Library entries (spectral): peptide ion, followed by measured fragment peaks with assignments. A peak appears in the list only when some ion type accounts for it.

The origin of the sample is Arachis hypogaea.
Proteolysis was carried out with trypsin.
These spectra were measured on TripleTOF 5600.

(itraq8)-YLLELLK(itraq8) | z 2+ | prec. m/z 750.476
136.075 | 4 <imm. Y>
440.278 | 5 <a_1>
451.314 | 12 <y_1>
468.274 | 18 <b_1>
553.357 | 2 <a_2>
564.411 | 2 <y_2>
581.362 | 11 <b_2>
677.485 | 4 <y_3>
694.451 | 6 <b_3>
806.527 | 3 <y_4>
823.481 | 6 <b_4>
919.613 | 3 <y_5>
936.579 | 8 <b_5>
1032.706 | 5 <y_6>
1049.667 | 4 <b_6>
1499.970 | 100 <prec>
Probability correct: 0.99

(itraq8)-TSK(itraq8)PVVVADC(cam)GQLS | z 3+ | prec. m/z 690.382
219.133 | 34 <y_2>
296.196 | 22 <PVV internal>
305.213 | 39 <intact tag>
347.104 | 16 <ADC(cam) internal>
406.268 | 17 <b_1>
475.277 | 16 <b_2-18>
493.297 | 14 <b_2>
695.963 | 16 <b_8(2+)>
753.480 | 15 <b_9(2+)>
897.589 | 26 <a_3>
925.591 | 75 <b_3>
1093.729 | 23 <a_5>
1121.715 | 80 <b_5>
1220.794 | 100 <b_6>
1319.863 | 53 <b_7>
1505.904 | 51 <b_9>
Probability correct: 0.99

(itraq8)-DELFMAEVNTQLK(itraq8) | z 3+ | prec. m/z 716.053
344.156 | 11 <NTQ internal>
420.243 | 31 <b_1>
451.311 | 100 <y_1>
549.287 | 22 <b_2>
564.403 | 56 <y_2>
662.363 | 49 <b_3>
675.433 | 14 <y_3-17>
692.448 | 12 <y_3>
793.494 | 11 <y_4>
809.425 | 12 <b_4>
855.460 | 11 <y_12-17(2+)>
889.531 | 14 <y_5-18>
907.540 | 15 <y_5>
940.466 | 14 <b_5>
1011.529 | 42 <b_6>
1140.555 | 32 <b_7>
1239.631 | 22 <b_8>
Probability correct: 0.99